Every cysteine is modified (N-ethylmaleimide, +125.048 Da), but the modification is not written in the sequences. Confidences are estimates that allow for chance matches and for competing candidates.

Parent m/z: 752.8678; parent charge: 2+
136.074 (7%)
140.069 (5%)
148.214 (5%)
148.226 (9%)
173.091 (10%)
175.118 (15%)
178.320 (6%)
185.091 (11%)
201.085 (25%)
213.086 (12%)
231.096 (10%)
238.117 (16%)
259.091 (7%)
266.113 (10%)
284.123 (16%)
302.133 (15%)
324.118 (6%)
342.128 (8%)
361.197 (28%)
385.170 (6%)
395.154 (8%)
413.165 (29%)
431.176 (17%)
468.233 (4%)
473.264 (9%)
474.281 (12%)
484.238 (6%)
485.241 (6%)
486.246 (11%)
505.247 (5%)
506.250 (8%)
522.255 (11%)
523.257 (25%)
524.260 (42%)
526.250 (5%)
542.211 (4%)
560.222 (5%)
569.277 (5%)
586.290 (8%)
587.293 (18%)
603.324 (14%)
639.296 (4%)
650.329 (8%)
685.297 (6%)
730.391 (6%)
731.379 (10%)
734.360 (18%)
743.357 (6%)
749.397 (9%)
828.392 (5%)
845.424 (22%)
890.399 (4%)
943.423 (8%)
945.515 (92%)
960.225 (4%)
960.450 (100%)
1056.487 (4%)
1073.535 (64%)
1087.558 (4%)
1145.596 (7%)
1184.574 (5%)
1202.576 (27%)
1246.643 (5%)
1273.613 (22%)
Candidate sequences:
1. EETAEPVVSVAMSR (99%)
Chemical formula: C62H105N17O24S; Theoretical neutral mass: 1503.7239 Da; Share of listed intensity explained: 29%; Bonds covered: 7 of 13
Annotation:
  175.118 y1
  650.329 y6
  749.397 y7
  945.515 y9
  473.264 y9++
  1145.596 y11
  1246.643 y12
  259.091 b2
  431.176 b4
  560.222 b5
  731.379 y7-H2O
  342.128 b3-H2O
  413.165 b4-H2O
  542.211 b5-H2O
  231.096 a2
  284.123 internal ETA-H2O
  302.133 internal ETA

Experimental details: The study covers Yarrowia lipolytica and Rhodotorula toruloides. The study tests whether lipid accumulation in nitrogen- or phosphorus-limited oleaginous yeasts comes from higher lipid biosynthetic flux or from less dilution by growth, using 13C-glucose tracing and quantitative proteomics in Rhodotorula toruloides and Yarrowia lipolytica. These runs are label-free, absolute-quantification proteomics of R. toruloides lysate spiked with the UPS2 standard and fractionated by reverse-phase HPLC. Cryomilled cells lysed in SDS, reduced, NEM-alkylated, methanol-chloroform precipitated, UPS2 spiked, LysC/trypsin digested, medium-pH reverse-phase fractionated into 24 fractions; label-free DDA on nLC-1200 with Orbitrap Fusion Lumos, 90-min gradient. Digestion was done with trypsin. Peptides were fragmented with HCD.